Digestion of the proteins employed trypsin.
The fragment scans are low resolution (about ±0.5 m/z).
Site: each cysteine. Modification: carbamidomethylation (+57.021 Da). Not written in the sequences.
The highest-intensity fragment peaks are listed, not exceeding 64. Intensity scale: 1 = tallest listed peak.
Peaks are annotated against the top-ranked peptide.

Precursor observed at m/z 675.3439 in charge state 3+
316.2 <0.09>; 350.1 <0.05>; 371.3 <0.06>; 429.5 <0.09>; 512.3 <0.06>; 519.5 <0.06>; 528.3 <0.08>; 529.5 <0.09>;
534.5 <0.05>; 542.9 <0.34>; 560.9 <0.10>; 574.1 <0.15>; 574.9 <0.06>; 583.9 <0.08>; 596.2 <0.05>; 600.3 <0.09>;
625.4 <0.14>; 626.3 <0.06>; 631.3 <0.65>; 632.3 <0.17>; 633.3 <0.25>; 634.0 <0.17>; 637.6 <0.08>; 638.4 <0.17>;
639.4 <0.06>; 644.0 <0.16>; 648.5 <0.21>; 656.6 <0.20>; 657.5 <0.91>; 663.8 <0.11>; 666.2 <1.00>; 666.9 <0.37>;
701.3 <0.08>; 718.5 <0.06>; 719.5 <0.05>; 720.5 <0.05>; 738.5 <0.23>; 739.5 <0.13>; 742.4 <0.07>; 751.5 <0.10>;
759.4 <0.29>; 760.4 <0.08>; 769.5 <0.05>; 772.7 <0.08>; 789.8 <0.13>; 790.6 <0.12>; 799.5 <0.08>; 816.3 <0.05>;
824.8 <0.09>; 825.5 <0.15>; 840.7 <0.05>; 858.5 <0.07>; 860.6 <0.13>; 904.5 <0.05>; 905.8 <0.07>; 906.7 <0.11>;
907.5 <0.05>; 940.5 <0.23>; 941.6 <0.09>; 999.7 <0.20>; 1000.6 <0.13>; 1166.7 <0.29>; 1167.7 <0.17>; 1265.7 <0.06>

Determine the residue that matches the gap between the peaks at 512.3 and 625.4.
Measured gap 113.1 versus residue mass 113.1: a match to leucine or isoleucine (L/I).

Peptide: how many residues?
Length: 19 residues.

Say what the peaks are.
631.3 → y6+
316.2 → y6++
759.4 → y7+ +Q
858.5 → y8+ +V
542.9 → y10++ +PE
600.3 → y11++ +D
644.0 → y12++ +S
512.3 → b5+
625.4 → b6+ +L
738.5 → b7+ +L
825.5 → b8+ +S
940.5 → b9+ +D
519.5 → b10++ +P
1166.7 → b11+ +E
583.9 → b11++
1265.7 → b12+ +V
633.3 → b12++
742.4 → y7-NH3+
904.5 → y17-H2O++
720.5 → b7-H2O+
626.3 → b6+ 13C
632.3 → y6+ 13C
739.5 → b7+ 13C
760.4 → y7+ 13C
941.6 → b9+ 13C
1167.7 → b11+ 13C

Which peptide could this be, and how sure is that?
TPDVVLLSDPEVQPDSANK
Conf.: 99%